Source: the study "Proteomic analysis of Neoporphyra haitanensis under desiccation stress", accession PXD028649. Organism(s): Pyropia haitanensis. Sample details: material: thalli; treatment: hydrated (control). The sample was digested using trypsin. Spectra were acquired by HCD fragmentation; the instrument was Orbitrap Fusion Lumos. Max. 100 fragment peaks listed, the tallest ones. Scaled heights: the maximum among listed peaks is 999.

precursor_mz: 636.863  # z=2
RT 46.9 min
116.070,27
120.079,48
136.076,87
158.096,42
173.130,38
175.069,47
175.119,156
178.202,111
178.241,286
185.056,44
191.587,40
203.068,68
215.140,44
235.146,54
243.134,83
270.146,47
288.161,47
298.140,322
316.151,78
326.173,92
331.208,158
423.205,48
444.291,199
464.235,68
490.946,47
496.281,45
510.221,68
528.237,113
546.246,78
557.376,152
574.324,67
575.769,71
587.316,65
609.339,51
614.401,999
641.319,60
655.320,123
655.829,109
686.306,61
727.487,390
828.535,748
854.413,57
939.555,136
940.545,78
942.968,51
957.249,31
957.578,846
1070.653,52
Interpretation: DSIETIGIIGVR (99%)
Elemental formula: C55H97N15O19 | Explained intensity: 72% | Bonds covered: 9 of 11 | Observed mass: 1271.711 Da | Stretches of unproven order: D1-S2, G10-V11
Fragment ions: 175.07 (a2) | 175.12 (y1) | 185.06 (b2-H2O) | 203.07 (b2) | 215.14 (internal-TI) | 243.13 (internal-IE) | 298.14 (b3-H2O) | 316.15 (b3) | 331.21 (y3) | 444.29 (y4) | 528.24 (b5-H2O) | 546.25 (b5) | 557.38 (y5) | 614.40 (y6) | 641.32 (b6-H2O) | 727.49 (y7) | 828.54 (y8) | 939.56 (y9-H2O) | 940.55 (y9-NH3) | 957.58 (y9) | 1070.65 (y10)